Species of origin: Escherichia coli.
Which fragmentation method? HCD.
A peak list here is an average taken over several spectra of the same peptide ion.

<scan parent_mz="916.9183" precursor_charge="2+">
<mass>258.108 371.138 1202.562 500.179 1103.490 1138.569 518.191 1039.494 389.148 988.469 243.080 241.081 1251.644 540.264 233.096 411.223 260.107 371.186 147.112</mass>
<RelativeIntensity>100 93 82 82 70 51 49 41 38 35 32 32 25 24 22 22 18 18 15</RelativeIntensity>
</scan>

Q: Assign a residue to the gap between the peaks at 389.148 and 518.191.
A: The spacing of 129.043 matches glutamate (E), whose residue mass is 129.043.

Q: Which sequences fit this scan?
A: {"EMQEIVDSM(ox)TIETYK": "99%"}

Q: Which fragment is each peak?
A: {"147.112": "y1", "411.223": "y3", "540.264": "y4", "988.469": "y8", "1103.490": "y9", "1202.562": "y10", "389.148": "b3", "518.191": "b4", "1039.494": "y9-CH4SO", "1138.569": "y10-CH4SO", "1251.644": "y11-CH4SO", "243.080": "b2-H2O", "371.138": "b3-H2O", "500.179": "b4-H2O", "233.096": "a2", "258.108": "QE internal", "260.107": "MQ internal", "371.186": "QEI internal"}

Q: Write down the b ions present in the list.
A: b3 and b4.